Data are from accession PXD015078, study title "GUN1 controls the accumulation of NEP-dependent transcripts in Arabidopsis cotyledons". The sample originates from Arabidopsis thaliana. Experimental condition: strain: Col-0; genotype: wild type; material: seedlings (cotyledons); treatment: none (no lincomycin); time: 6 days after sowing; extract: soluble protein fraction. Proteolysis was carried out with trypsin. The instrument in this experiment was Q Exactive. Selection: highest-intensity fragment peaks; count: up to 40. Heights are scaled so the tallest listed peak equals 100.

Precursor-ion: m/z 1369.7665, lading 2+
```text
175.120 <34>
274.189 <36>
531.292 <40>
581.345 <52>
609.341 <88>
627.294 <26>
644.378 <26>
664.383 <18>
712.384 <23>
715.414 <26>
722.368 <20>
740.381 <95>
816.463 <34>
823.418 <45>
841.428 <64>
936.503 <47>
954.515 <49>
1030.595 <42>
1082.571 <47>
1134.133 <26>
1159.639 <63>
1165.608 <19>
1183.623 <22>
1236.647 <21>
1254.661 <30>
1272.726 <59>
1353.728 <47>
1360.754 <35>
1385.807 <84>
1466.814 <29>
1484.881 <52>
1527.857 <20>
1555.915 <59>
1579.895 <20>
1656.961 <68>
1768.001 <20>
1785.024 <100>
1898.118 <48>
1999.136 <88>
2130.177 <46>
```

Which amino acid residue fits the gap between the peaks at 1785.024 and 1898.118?
The match is leucine or isoleucine (L/I): gap 113.094, residue mass 113.084.

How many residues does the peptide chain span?
26 residues long.

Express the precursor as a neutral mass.
From (m/z − 1.00728) × 2 we get 2737.518 Da.

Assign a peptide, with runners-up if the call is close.
ITGSLHMTIQTAVLIETLTALGAEVR
P(correct): 0.99

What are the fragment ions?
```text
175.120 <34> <y1>
274.189 <36> <y2>
531.292 <40> <y5>
581.345 <52> <a6>
609.341 <88> <b6>
627.294 <26> <n/a>
644.378 <26> <y6>
664.383 <18> <n/a>
712.384 <23> <a7>
715.414 <26> <y7>
722.368 <20> <b7-H2O>
740.381 <95> <b7>
816.463 <34> <y8>
823.418 <45> <b8-H2O>
841.428 <64> <b8>
936.503 <47> <b9-H2O>
954.515 <49> <b9>
1030.595 <42> <y10>
1082.571 <47> <b10>
1134.133 <26> <y21 2+>
1159.639 <63> <y11>
1165.608 <19> <b11-H2O>
1183.623 <22> <b11>
1236.647 <21> <b12-H2O>
1254.661 <30> <b12>
1272.726 <59> <y12>
1353.728 <47> <b13>
1360.754 <35> <precursor-H2O 2+>
1385.807 <84> <y13>
1466.814 <29> <b14>
1484.881 <52> <y14>
1527.857 <20> <n/a>
1555.915 <59> <y15>
1579.895 <20> <b15>
1656.961 <68> <y16>
1768.001 <20> <y17-NH3>
1785.024 <100> <y17>
1898.118 <48> <y18>
1999.136 <88> <n/a>
2130.177 <46> <n/a>
```

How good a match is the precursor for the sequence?
The deviation from the calculated m/z of 1369.7597 is +5.0 ppm.

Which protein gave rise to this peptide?
Adenosylhomocysteinase 1 (SAHH1, O23255), residues 57 to 82; the same sequence is also encoded elsewhere (other genes: 4).

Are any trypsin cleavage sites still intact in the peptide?
Zero missed sites.